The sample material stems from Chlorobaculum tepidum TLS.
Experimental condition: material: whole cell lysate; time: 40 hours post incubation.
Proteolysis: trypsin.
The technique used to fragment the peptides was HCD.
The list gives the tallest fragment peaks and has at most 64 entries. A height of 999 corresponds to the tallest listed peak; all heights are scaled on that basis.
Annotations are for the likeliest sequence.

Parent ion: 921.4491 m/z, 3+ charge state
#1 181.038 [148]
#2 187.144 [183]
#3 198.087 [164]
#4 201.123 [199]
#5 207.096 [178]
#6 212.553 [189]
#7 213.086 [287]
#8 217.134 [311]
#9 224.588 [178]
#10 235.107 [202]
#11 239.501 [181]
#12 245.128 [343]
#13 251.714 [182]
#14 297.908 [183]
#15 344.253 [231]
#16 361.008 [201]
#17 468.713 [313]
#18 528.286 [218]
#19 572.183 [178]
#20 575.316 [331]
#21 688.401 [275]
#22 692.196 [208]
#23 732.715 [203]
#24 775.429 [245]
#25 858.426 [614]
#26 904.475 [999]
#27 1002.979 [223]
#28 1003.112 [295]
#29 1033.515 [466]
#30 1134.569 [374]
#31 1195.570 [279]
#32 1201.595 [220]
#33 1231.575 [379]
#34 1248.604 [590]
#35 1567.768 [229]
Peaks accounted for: int. SL (201.123); int. PD (213.086); b9-H2O++ (468.713); y5+ (575.316); y6+ (688.401); y7+ (775.429); y8+ (904.475); y9+ (1033.515); y10+ (1134.569); b11+ (1195.570); y11-NH3+ (1231.575); y11+ (1248.604); y14+ (1567.768)
Best hit: M[+15.9949]PDALHSVSLQYGVNTEESIESLAR - 0.90
Mods: oxidation on M1
Elemental formula: C117H188N32O43S
Monoisotopic mass: 2761.3229 Da
Precursor error: +0.9 ppm
Intensity explained: 50%
Backbone bonds with an ion: 8 of 24
Protein: Pyrroline-5-carboxylate reductase (proC, Q8KG91)
Residues: 36-60
Precursor neutral mass: 2761.325 Da
Order taken from the database: M1-Q11, Y12-V14, E21-R25